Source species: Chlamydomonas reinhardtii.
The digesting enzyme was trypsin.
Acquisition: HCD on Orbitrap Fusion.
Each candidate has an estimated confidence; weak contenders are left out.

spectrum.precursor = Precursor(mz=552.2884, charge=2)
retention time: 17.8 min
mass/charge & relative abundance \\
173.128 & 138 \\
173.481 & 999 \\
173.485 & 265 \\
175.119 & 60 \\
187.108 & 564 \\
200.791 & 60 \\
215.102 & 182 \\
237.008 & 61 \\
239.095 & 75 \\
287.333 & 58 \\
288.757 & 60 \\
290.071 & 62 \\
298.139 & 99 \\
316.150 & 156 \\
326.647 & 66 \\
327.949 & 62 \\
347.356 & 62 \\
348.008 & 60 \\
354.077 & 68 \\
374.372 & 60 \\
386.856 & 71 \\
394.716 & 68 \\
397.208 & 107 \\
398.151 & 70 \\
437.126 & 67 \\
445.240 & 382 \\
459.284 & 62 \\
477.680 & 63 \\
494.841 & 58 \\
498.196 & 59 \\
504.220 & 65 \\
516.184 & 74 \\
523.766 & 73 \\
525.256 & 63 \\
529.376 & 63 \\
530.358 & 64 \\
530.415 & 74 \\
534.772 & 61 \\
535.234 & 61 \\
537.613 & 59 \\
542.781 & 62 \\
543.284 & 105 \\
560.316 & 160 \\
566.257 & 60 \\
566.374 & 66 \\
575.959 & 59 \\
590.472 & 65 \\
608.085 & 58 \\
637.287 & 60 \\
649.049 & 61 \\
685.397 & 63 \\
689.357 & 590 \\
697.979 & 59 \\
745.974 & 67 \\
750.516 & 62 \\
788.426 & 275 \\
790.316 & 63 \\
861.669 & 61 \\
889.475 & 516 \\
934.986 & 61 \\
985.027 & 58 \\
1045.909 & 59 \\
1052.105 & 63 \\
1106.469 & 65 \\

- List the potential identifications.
  DVTVEEQKR
Match confidence: 99%
Competing matches: none close

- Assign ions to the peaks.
  y_1	175.12
y_4	560.32
y_5	689.36
y_6	788.43
y_6^2+	394.72
y_7	889.48
y_7^2+	445.24
b_2	215.10
b_3	316.15
b_3-H2O	298.14
b_4-H2O	397.21
a_2	187.11
prec-H2O^2+	543.28

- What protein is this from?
  Chloroplast nucleosome assembly protein-like (cnapl, A2BCY1), residues 245 to 253.

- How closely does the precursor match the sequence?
  The error is +0.4 ppm, given a calculated m/z of 552.2882.